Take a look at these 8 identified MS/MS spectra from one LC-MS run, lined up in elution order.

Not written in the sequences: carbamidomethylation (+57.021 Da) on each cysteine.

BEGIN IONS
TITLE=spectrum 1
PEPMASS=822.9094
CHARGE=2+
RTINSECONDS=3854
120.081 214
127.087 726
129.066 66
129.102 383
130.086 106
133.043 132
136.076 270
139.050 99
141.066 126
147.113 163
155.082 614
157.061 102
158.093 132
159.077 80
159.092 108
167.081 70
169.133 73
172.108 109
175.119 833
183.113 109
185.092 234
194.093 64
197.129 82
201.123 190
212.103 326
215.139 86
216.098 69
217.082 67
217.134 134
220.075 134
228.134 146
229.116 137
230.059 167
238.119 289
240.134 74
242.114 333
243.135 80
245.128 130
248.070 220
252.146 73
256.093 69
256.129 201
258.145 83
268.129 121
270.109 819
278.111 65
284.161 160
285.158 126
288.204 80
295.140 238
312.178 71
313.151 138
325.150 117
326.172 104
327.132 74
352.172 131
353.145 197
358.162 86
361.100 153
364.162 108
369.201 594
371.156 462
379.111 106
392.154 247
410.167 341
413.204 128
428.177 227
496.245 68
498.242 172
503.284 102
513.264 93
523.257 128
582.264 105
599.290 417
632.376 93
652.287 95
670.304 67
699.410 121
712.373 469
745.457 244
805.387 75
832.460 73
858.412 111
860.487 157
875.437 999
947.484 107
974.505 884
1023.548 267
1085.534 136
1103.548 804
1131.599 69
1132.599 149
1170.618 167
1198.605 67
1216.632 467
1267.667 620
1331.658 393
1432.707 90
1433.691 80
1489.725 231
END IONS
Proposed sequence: GPGTDLEVYLTEGHR selected as M+1 - very strong
Theoretical neutral mass: 1642.7951 Da
Bonds covered: 13 of 14
Protein's organism: Treponema denticola
Fragment matches: 127.087 (a2), 136.076 (Imm-Y), 141.066 (GT-H2O internal), 155.082 (b2), 158.093 (y1-NH3), 159.077 (GT internal), 175.119 (y1), 194.093 (b3-H2O), 197.129 (LT-H2O internal), 201.123 (DL-CO internal), 212.103 (b3), 215.139 (LT internal), 217.082 (TD internal), 229.116 (DL internal), 238.119 (PGT-H2O internal), 243.135 (LE internal), 256.129 (PGT internal), 285.158 (a4), 295.140 (b4-H2O), 312.178 (y2), 313.151 (b4), 352.172 (y3-NH3), 358.162 (DLE internal), 369.201 (y3), 371.156 (PGTD internal), 410.167 (b5-H2O), 428.177 (b5), 498.242 (y4), 582.264 (y5-NH3), 599.290 (y5), 652.287 (b7-H2O), 670.304 (b7), 712.373 (y6), 858.412 (y7-NH3), 875.437 (y7), 974.505 (y8), 1085.534 (y9-H2O), 1103.548 (y9), 1216.632 (y10), 1331.658 (y11), 1432.707 (y12), 1489.725 (y13)

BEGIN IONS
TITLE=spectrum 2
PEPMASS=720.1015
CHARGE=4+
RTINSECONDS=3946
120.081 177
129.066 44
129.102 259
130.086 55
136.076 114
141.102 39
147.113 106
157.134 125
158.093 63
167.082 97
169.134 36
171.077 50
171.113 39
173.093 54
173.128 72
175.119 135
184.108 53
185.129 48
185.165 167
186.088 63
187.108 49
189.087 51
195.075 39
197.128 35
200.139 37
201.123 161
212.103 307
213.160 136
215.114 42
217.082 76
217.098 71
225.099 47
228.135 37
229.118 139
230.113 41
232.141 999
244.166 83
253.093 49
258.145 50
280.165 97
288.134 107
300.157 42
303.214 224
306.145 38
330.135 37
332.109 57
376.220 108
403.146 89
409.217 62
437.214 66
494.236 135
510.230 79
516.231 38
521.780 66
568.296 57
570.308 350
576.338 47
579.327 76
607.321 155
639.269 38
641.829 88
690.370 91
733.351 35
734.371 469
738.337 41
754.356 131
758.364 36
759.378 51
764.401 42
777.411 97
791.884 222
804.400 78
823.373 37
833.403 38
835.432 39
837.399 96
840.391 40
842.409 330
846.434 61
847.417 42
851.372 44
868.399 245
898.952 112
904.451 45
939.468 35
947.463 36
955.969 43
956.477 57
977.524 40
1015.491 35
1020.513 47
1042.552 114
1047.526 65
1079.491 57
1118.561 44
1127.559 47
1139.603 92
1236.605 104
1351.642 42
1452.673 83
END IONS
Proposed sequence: AIDHGIM[+15.9949]NPNITDGQFAGLRVEYDGR selected as M+2 - very strong
Theoretical neutral mass: 2874.3719 Da
Bonds covered: 19 of 25
Protein's organism: Treponema denticola
Fragment matches: 120.081 (Imm-F), 129.066 (AG internal), 136.076 (Imm-Y), 157.134 (a2), 158.093 (y1-NH3), 171.113 (GI internal), 175.119 (y1), 184.108 (NP-CO internal), 185.129 (b2), 186.088 (GQ internal), 189.087 (TD-CO internal), 200.139 (NI-CO internal), 201.123 (ID-CO internal), 212.103 (NP internal), 215.114 (y2-NH3), 217.082 (TD internal), 225.099 (DH-CO internal), 228.135 (NI internal), 229.118 (ID internal), 232.141 (y2), 253.093 (DH internal), 300.157 (b3), 409.217 (a4), 437.214 (b4), 494.236 (b5), 510.230 (y4), 568.296 (y10++), 579.327 (a6), 607.321 (b6), 639.269 (y5), 641.829 (y11++), 734.371 (y13++), 738.337 (y6), 754.356 (b7), 791.884 (y14++), 804.400 (b8-CH4SO), 833.403 (y15-H2O++), 842.409 (y15++), 851.372 (b8-NH3), 868.399 (b8), 898.952 (y16++), 947.463 (y17-NH3++), 955.969 (y17++), 956.477 (y17++ M+1), 1015.491 (b10-CH4SO), 1047.526 (y9-NH3), 1079.491 (b10), 1118.561 (y10-NH3)

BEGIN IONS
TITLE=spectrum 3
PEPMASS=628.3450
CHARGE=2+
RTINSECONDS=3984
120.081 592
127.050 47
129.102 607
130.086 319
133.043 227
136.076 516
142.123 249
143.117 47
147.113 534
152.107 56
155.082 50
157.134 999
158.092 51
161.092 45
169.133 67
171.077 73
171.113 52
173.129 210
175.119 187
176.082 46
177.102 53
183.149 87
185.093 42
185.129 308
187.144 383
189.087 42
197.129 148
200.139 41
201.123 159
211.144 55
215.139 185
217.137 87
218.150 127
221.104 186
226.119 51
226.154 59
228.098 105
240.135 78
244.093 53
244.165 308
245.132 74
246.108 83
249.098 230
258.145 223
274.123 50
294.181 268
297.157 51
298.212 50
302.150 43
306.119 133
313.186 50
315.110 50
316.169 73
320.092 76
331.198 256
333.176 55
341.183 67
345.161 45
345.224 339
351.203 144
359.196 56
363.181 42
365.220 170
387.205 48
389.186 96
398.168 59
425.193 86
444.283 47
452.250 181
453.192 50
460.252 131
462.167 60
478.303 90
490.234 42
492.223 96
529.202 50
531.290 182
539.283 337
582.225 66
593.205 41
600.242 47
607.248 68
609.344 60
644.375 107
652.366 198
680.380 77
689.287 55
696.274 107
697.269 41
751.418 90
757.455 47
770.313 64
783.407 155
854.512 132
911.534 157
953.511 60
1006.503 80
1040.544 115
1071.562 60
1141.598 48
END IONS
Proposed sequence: ITSGLMISTGFK selected as M+1 - very strong
Theoretical neutral mass: 1253.6690 Da
Bonds covered: 11 of 11
Protein's organism: Treponema denticola
Fragment matches: 120.081 (Imm-F), 129.102 (y1-H2O), 130.086 (y1-NH3), 147.113 (y1), 187.144 (a2), 197.129 (b2-H2O), 215.139 (b2), 228.098 (TSG-H2O internal), 240.135 (SGL-H2O internal), 246.108 (TSG internal), 258.145 (SGL internal), 294.181 (y2), 331.198 (a4), 341.183 (b4-H2O), 351.203 (y3), 359.196 (b4), 389.186 (SGLM internal), 452.250 (y4), 539.283 (y5), 652.366 (y6), 783.407 (y7), 953.511 (y9), 1040.544 (y10), 1141.598 (y11)

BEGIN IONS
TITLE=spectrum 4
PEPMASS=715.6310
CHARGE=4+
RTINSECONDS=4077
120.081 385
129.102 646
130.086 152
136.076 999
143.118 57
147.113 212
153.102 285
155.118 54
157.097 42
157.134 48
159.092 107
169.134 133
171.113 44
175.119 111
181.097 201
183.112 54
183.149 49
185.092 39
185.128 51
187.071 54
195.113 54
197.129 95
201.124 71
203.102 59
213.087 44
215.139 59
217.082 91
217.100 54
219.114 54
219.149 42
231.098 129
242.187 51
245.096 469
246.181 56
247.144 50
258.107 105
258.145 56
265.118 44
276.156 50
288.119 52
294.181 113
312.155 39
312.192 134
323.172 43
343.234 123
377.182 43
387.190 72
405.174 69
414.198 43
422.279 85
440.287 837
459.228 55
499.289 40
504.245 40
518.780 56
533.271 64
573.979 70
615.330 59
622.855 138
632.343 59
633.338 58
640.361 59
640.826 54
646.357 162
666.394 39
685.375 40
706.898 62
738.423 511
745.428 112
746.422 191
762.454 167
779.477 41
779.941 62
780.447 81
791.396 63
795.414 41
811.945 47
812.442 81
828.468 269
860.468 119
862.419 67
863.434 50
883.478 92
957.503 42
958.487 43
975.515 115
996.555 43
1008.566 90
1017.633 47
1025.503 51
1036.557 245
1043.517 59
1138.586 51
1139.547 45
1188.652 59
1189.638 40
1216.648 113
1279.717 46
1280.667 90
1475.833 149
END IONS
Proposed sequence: IKGEAFVTEYPM[+15.9949]PVFDRVPPQPPVK selected as M+2 - very strong
Theoretical neutral mass: 2856.4884 Da
Bonds covered: 15 of 24
Protein's organism: Treponema denticola
Fragment matches: 120.081 (Imm-F), 129.102 (y1-H2O), 130.086 (y1-NH3), 136.076 (Imm-Y), 147.113 (y1), 169.134 (PV-CO internal), 183.112 (VT-H2O internal), 187.071 (GE internal), 195.113 (PP internal), 197.129 (PV internal), 201.124 (VT internal), 203.102 (TE-CO internal), 213.087 (TE-H2O internal), 217.100 (PM[+15.9949]-CO internal), 219.114 (AF internal), 219.149 (FV-CO internal), 231.098 (TE internal), 242.187 (b2), 245.096 (PM[+15.9949] internal), 246.181 (y2), 247.144 (FV internal), 258.107 (GEA internal), 294.181 (VPP internal), 323.172 (PPQ internal), 343.234 (y3), 422.279 (y4-H2O), 440.287 (y4), 459.228 (PVFD internal), 499.289 (b5), 573.979 (y15+++), 615.330 (PVFDR internal), 640.361 (y11++), 646.357 (b6), 738.423 (y13++), 745.428 (b7), 762.454 (y7), 779.941 (y14-CH4SO++), 780.447 (y14-CH4SO++ M+1), 811.945 (y14++), 812.442 (y14++ M+1), 828.468 (b8-H2O), 860.468 (y15++), 863.434 (b15++), 957.503 (b9-H2O), 958.487 (b9-NH3), 975.515 (b9), 1138.586 (b10), 1279.717 (y11), 1475.833 (y13)

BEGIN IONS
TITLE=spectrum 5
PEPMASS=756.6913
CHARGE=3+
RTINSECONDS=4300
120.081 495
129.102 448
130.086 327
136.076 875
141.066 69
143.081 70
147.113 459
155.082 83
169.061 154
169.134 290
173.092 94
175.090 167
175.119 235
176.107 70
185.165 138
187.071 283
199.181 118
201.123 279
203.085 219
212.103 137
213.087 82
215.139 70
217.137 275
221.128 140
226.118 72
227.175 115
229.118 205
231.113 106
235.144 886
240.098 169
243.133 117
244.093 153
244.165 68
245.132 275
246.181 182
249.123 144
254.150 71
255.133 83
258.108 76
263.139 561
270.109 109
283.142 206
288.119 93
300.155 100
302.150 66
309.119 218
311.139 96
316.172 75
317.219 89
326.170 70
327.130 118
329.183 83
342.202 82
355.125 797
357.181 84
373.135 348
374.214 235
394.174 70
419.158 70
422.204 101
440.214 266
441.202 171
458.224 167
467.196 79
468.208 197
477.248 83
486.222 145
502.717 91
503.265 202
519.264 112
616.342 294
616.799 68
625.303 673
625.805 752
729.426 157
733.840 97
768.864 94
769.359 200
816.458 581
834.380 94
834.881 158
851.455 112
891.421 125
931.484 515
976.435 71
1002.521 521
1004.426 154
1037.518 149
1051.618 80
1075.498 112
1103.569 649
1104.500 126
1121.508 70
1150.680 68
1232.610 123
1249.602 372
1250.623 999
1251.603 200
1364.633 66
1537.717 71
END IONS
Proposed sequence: EGADILMATDPDADRFACAVK selected as M+2 - very strong
Theoretical neutral mass: 2265.0406 Da
Bonds covered: 14 of 20
Protein's organism: Treponema denticola
Fragment matches: 120.081 (Imm-F), 129.102 (y1-H2O), 130.086 (y1-NH3), 147.113 (y1), 169.061 (b2-H2O), 187.071 (b2), 240.098 (b3-H2O), 244.093 (GAD internal), 246.181 (y2), 258.108 (b3), 270.109 (ATD-H2O internal), 288.119 (ATD internal), 300.155 (ADI internal), 317.219 (y3), 342.202 (DIL internal), 355.125 (b4-H2O), 373.135 (b4), 419.158 (MATD internal), 458.224 (a5), 468.208 (b5-H2O), 477.248 (y4), 486.222 (b5), 519.264 (y9++), 625.303 (y11++), 625.805 (y11++ M+1), 768.864 (y14++), 769.359 (y14++ M+1), 834.380 (y15++), 834.881 (y15++ M+1), 851.455 (y7), 1037.518 (y9), 1249.602 (y11), 1364.633 (y12)

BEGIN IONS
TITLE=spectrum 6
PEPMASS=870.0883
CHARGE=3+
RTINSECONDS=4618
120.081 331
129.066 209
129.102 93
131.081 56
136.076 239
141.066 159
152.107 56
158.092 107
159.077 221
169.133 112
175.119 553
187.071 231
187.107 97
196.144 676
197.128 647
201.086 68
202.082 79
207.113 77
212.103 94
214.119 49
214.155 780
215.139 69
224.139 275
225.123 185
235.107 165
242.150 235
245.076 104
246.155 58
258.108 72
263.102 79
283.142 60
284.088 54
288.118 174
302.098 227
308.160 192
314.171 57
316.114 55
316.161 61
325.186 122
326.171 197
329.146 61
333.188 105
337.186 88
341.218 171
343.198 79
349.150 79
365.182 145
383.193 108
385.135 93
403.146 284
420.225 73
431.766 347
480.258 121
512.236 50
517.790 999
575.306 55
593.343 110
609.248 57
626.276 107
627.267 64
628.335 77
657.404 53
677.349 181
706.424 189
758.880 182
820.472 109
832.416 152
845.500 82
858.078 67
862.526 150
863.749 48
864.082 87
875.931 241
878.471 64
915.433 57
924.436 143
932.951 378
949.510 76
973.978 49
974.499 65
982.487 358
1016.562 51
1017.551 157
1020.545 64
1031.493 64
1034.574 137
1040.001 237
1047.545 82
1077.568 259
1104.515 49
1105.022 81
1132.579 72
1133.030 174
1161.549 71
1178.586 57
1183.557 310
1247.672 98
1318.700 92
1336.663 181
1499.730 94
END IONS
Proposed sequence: QLTGEDVNSFYGFDGDRLLFSAR selected as M+1 - very strong
Theoretical neutral mass: 2606.2401 Da
Bonds covered: 19 of 22
Protein's organism: Treponema denticola
Fragment matches: 120.081 (Imm-F), 131.081 (TG-CO internal), 136.076 (Imm-Y), 141.066 (TG-H2O internal), 158.092 (y1-NH3), 159.077 (TG internal), 175.119 (y1), 187.071 (GE internal), 197.128 (LT-H2O internal), 202.082 (NS internal), 207.113 (SF-CO internal), 214.119 (VN internal), 214.155 (a2), 215.139 (LT internal), 224.139 (b2-H2O), 225.123 (b2-NH3), 235.107 (SF internal), 242.150 (b2), 245.076 (ED internal), 246.155 (y2), 263.102 (FD internal), 284.088 (GED-H2O internal), 288.118 (TGE internal), 302.098 (GED internal), 316.161 (y3-NH3), 325.186 (b3-H2O), 326.171 (b3-NH3), 329.146 (DVN internal), 333.188 (y3), 343.198 (b3), 349.150 (NSF internal), 383.193 (b4-NH3), 403.146 (TGED internal), 431.766 (y7++), 480.258 (y4), 512.236 (b5-NH3), 517.790 (y9++), 575.306 (y10++), 593.343 (y5), 626.276 (b6-H2O), 627.267 (b6-NH3), 677.349 (y12++), 706.424 (y6), 758.880 (y13++), 832.416 (y14++), 845.500 (y7-NH3), 862.526 (y7), 863.749 (parent-H2O+++), 864.082 (parent-NH3+++), 875.931 (y15++), 924.436 (y16-NH3++), 932.951 (y16++), 973.978 (y17-NH3++), 982.487 (y17++), 1016.562 (y9-H2O), 1017.551 (y9-NH3), 1031.493 (y18-NH3++), 1034.574 (y9), 1040.001 (y18++), 1104.515 (y19++), 1105.022 (y19++ M+1), 1132.579 (y10-NH3), 1133.030 (y20++), 1183.557 (y21++), 1336.663 (y12-NH3), 1499.730 (y13-NH3)

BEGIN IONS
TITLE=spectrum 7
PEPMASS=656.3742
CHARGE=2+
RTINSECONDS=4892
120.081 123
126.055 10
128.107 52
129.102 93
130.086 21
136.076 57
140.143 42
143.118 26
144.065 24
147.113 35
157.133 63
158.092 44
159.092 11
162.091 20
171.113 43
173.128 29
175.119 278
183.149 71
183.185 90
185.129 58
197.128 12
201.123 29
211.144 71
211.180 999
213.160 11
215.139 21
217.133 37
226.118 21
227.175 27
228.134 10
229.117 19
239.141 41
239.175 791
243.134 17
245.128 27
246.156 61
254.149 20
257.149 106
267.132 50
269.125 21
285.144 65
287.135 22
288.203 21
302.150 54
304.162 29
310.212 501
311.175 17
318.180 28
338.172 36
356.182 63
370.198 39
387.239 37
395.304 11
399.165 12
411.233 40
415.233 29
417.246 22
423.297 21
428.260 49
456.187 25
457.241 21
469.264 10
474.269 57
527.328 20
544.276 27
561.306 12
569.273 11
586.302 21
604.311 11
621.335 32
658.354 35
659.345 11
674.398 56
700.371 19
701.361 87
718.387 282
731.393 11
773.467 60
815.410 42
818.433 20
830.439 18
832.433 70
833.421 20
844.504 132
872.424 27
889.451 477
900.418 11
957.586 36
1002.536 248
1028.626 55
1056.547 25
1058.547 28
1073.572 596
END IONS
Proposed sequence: [+26.0157]-VLAIGNPFGLER - strong
Theoretical neutral mass: 1310.7347 Da
Bonds covered: 10 of 11
Protein's organism: Treponema denticola
Fragment matches: 120.081 (Imm-F), 143.118 (IG-CO internal), 157.133 (LA-CO internal), 158.092 (y1-NH3), 171.113 (IG internal), 175.119 (y1), 185.129 (LA internal), 211.180 (a2), 215.139 (LE-CO internal), 217.133 (PF-CO internal), 239.175 (b2), 243.134 (LE internal), 245.128 (PF internal), 269.125 (GNP internal), 287.135 (y2-NH3), 302.150 (PFG internal), 304.162 (y2), 310.212 (b3), 318.180 (FGL internal), 395.304 (a4), 415.233 (PFGL internal), 417.246 (y3), 423.297 (b4), 457.241 (y4-NH3), 474.269 (y4), 544.276 (PFGLE internal), 604.311 (y5-NH3), 621.335 (y5), 700.371 (y6-H2O), 701.361 (y6-NH3), 718.387 (y6), 815.410 (y7-NH3), 832.433 (y7), 872.424 (y8-NH3), 889.451 (y8), 1002.536 (y9), 1056.547 (y10-NH3), 1073.572 (y10)

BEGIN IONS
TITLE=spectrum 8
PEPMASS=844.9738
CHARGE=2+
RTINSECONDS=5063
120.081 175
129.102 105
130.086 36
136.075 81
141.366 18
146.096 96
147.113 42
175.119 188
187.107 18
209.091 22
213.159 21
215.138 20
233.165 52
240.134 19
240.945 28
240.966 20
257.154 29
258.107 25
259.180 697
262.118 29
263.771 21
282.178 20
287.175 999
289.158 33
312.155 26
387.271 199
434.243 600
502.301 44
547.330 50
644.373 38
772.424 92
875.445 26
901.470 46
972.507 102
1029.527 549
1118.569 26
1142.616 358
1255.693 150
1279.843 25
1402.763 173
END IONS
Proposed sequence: [+26.0157]-FLFIIGAEQAADVLR - strong
Theoretical neutral mass: 1687.9297 Da
Bonds covered: 11 of 14
Protein's organism: Treponema denticola
Fragment matches: 120.081 (Imm-F), 146.096 (a1), 175.119 (y1), 213.159 (VL internal), 258.107 (EQ internal), 259.180 (a2), 287.175 (b2), 387.271 (y3), 434.243 (b3), 502.301 (y4), 547.330 (b4), 644.373 (y6), 772.424 (y7), 901.470 (y8), 972.507 (y9), 1029.527 (y10), 1142.616 (y11), 1255.693 (y12), 1402.763 (y13)

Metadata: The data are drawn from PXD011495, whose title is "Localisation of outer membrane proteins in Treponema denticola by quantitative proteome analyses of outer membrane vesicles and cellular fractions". The sample is from Treponema denticola ATCC 35405. The sample: strain: ATCC 35405. Digestion was done with trypsin. Data acquired on Q Exactive.